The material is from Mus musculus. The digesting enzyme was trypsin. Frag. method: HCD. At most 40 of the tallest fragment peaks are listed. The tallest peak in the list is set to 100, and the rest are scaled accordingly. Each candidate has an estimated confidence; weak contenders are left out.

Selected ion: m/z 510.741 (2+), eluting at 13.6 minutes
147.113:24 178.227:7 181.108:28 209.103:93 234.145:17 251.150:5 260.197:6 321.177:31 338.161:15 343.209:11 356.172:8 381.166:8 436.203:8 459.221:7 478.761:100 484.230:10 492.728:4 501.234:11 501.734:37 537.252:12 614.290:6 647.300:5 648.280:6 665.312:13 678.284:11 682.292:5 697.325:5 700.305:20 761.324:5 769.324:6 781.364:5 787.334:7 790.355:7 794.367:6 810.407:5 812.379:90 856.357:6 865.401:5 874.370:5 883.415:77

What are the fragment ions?
147.11 y(1), 234.15 y(2), 321.18 y(3), 436.20 y(4), 537.25 y(5), 665.31 y(6), 812.38 y(7), 883.42 y(8), 209.10 b(2), 356.17 b(3), 484.23 b(4), 700.31 b(6), 787.33 b(7), 874.37 b(8), 647.30 y(6)-H2O, 648.28 y(6)-NH3, 794.37 y(7)-H2O, 865.40 y(8)-H2O, 338.16 b(3)-H2O, 682.29 b(6)-H2O, 769.32 b(7)-H2O, 856.36 b(8)-H2O, 181.11 a(2), 501.73 prec-H2O²⁺

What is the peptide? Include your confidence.
HAFQTDSSK (almost certain, 99%)